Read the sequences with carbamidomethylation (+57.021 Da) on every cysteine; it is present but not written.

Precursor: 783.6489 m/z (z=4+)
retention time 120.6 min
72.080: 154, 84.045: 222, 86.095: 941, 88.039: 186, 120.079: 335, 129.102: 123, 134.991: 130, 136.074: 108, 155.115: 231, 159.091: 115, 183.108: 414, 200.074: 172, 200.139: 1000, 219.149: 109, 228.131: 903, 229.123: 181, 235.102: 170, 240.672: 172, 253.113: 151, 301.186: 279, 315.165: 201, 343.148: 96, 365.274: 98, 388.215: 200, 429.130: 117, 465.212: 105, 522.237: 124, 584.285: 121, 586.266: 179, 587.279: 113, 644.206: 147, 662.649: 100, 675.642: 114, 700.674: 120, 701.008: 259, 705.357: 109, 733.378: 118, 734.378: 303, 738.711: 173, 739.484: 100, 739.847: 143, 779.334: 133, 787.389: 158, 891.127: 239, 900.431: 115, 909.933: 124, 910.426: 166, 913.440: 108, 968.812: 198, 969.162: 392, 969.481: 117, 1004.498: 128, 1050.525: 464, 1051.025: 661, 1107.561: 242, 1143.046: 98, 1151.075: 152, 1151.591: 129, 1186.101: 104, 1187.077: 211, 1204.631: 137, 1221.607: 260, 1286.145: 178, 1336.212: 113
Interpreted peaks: 72.080 -> imm V | 84.045 -> imm E-H2O | 86.095 -> imm L/I | 120.079 -> imm F | 129.102 -> y1-H2O+ | 136.074 -> imm Y | 200.139 -> a2+ | 228.131 -> b2+ | 301.186 -> y3+ | 315.165 -> b3+ | 388.215 -> y4+ | 734.378 -> y7+ | 909.933 -> y17++ | 910.426 -> y17++ isotope | 1050.525 -> y20++ | 1051.025 -> y20++ isotope | 1186.101 -> y23++ | 1221.607 -> y24++ | 1286.145 -> y25++
Putative peptide: NLSFVEAASLPLALETAYGGLELAQFSPGK with a calcium ion in place of two protons (+37.947 Da); the site is not settled
How sure: possible, 40%
Neutral mass: 3130.566 Da

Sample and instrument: In terms of species, the sample is from Morus alba. Morus alba cell suspension cultures were elicited with methyl-beta-cyclodextrin plus methyl jasmonate to study stilbene biosynthesis. Elicited and control cultures were sampled over a time course, and label-free proteomics was run at 24, 48 and 72 hours alongside RNA-seq used to reannotate the genome. Recorded for this sample: material: suspension culture cells; extract: total protein, phenol extraction, tryptic digest. Digest: trypsin. Measured on 6550 iFunnel Q-TOF LC/MS (CID).